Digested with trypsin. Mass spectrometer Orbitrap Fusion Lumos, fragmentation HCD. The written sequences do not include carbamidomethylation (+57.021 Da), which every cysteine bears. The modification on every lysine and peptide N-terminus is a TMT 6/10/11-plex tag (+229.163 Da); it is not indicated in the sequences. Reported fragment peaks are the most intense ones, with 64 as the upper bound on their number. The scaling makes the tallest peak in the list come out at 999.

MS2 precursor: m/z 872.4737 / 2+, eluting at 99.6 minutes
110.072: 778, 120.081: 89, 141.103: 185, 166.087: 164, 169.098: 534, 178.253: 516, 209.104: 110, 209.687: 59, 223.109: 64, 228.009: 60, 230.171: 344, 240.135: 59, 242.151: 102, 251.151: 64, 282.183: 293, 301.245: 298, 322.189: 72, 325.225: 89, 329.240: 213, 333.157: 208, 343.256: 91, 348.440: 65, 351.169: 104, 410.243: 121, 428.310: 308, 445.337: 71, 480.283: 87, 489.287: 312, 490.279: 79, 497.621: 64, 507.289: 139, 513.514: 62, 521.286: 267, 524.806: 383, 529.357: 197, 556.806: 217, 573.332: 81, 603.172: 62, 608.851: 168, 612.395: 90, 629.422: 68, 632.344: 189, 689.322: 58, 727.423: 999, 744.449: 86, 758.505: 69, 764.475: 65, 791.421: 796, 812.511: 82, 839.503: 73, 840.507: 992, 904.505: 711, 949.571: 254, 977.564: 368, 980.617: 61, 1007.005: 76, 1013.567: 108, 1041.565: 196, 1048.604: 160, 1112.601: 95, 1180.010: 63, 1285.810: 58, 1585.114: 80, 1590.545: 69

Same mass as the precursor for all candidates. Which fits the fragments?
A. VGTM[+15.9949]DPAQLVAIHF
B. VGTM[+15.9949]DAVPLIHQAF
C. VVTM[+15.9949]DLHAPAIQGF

C fits best.

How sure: almost certain
Fragment annotation:
immonium H 110.072
immonium F 120.081
y_1 166.087
y_2 223.109
cleaved tag 230.171
int. APA 240.135
int. PAI 282.183
a_1 301.245
int. LHA 322.189
b_1 329.240
y_3-H2O 333.157
y_3 351.169
int. PAIQ 410.243
b_2 428.310
b_7^2+ 521.286
b_3 529.357
b_8^2+ 556.806
b_4-CH4SO 612.395
y_6 632.344
b_5-CH4SO 727.423
b_5 791.421
b_6-CH4SO 840.507
b_6 904.505
b_7-CH4SO 977.564
a_7 1013.567
b_7 1041.565
b_8-CH4SO 1048.604
b_8 1112.601